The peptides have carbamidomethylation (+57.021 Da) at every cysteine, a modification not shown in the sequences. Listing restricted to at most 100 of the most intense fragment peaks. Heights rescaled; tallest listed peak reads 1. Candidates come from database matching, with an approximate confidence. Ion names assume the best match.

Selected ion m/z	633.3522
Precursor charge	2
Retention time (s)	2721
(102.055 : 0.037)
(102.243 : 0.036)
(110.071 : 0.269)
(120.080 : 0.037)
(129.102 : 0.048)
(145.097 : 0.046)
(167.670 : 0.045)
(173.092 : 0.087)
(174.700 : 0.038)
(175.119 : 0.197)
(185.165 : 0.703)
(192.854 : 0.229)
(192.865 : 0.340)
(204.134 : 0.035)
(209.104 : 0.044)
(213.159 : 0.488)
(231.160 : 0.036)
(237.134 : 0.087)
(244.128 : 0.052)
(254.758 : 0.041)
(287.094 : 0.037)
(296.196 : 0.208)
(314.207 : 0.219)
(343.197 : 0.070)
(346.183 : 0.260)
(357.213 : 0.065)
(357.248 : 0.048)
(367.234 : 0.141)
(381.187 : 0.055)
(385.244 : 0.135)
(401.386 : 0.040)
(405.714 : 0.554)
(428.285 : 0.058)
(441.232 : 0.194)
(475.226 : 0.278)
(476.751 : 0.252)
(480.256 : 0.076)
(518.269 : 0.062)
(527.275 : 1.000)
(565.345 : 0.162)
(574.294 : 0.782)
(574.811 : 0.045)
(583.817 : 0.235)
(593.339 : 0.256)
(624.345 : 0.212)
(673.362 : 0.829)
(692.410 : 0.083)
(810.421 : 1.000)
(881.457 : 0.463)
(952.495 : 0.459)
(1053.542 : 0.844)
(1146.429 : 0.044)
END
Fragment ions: 175.119 [y1], 346.183 [y3], 475.226 [y4], 574.294 [y5], 673.362 [y6], 810.421 [y7], 405.714 [y7^2+], 881.457 [y8], 441.232 [y8^2+], 952.495 [y9], 476.751 [y9^2+], 1053.542 [y10], 527.275 [y10^2+], 583.817 [y11^2+], 213.159 [b2], 314.207 [b3], 385.244 [b4], 593.339 [b6], 692.410 [b7], 518.269 [y10-H2O^2+], 574.811 [y11-H2O^2+], 296.196 [b3-H2O], 367.234 [b4-H2O], 185.165 [a2], 357.248 [a4], 565.345 [a6], 624.345 [precursor-H2O^2+], 145.097 [TA-CO internal], 173.092 [TA internal], 209.104 [AH internal], 237.134 [HV internal], 244.128 [TAA internal], 357.213 [LTAA internal], 381.187 [TAAH internal], 102.055 [imm. E], 110.071 [imm. H]
Possible sequences:
  VLTAAHVVEGNR, probability 0.99
Modifications: none
Formula: C54H92N18O17
Monoisotopic mass: 1264.6888 Da
Error: +0.8 ppm
Matched intensity: 90%
Source protein: Complement C1s subcomponent (C1S, P09871)
Species: Homo sapiens
Neutral mass: 1264.690 Da
Residues whose order the peaks leave open: G10-N11

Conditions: The analysed material came from Homo sapiens. Sample details: extract: depleted plasma, basic reversed-phase peptide fraction; fraction: 7. Peptide fragmentation: HCD.